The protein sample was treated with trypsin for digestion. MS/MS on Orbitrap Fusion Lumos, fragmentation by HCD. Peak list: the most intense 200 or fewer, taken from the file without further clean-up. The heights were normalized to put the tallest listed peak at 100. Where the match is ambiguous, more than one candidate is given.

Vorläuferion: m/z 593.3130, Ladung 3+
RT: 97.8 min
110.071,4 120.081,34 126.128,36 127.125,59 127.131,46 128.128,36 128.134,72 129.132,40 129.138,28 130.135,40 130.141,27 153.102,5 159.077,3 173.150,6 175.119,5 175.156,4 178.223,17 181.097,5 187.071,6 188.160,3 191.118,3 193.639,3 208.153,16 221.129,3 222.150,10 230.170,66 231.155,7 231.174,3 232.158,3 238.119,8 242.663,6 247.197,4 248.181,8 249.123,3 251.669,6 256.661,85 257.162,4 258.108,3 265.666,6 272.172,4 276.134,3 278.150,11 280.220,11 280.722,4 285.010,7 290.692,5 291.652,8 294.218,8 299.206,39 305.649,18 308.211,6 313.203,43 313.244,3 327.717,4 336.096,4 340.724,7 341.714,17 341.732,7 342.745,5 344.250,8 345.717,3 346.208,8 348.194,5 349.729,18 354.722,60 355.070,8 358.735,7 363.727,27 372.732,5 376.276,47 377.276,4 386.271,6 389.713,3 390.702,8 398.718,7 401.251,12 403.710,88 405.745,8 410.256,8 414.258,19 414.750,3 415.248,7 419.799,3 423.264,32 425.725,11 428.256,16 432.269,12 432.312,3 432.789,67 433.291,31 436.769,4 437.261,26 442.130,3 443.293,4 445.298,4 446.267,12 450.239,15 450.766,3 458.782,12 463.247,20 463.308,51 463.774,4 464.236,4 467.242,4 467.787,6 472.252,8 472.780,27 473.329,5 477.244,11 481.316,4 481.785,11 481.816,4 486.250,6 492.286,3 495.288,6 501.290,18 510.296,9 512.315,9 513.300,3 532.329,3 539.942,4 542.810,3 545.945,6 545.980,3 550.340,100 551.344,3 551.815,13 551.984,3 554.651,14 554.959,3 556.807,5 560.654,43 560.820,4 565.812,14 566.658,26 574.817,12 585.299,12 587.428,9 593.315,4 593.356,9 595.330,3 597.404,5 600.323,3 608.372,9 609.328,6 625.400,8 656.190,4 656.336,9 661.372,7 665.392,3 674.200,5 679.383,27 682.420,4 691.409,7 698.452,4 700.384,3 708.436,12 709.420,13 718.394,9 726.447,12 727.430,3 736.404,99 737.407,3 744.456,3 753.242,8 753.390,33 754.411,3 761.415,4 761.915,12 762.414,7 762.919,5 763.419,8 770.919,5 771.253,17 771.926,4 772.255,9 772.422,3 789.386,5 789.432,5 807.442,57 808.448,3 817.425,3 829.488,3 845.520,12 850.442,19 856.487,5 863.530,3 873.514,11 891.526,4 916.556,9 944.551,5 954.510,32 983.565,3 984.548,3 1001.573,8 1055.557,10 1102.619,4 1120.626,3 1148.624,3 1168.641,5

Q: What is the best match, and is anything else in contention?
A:
#1 (tmt)-RGS(ph)LTFAGESSK(tmt): very strong, 99%

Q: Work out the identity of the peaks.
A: y1 (376.276) | y2 (463.308) | y3 (550.340) | y4 (679.383) | y5 (736.404) | y6 (807.442) | y7 (954.510) | y8 (1055.557) | y9 (1168.641) | b1 (386.271) | b1 2+ (193.639) | b2 (443.293) | b2 2+ (222.150) | b3 2+ (305.649) | b6 2+ (486.250) | y2-H2O (445.298) | y3-H2O (532.329) | y4-H2O (661.372) | y5-H2O (718.394) | y6-H2O (789.432) | b3-H3PO4 (512.315) | b3-H3PO4 2+ (256.661) | b4-H3PO4 (625.400) | b4-H3PO4 2+ (313.203) | b5-H3PO4 (726.447) | b5-H3PO4 2+ (363.727) | b5-H2O 2+ (403.710) | b6-H3PO4 (873.514) | b6-H3PO4 2+ (437.261) | b6-H2O 2+ (477.244) | b7-H3PO4 (944.551) | b7-H3PO4 2+ (472.780) | b8-H3PO4 (1001.573) | b8-H3PO4 2+ (501.290) | b9-H3PO4 2+ (565.812) | b10-H3PO4 2+ (609.328) | prec-H3PO4 3+ (560.654) | prec 3+ (593.315) | int. GE-CO (159.077) | int. GE (187.071) | int. TF-CO (221.129) | int. TF (249.123) | int. AGE (258.108) | int. FAG (276.134) | immonium F (120.081) | cleaved tag (230.170) | reporter (126.128) | reporter (127.125) | reporter (127.131) | reporter (128.128) | reporter (128.134) | reporter (129.132) | reporter (129.138) | reporter (130.135) | reporter (130.141) | cleaved tag isotope (231.174) | b3-H3PO4 2+ isotope (257.162) | y1 isotope (377.276) | y3 isotope (551.344) | y5 isotope (737.407) | y6 isotope (808.448)

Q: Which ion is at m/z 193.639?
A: At m/z 193.639: b1 2+, corresponding to the first residue (R), charge 2+.

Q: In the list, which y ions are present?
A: y1, y2, y3, y4, y5, y6, y7, y8 and y9.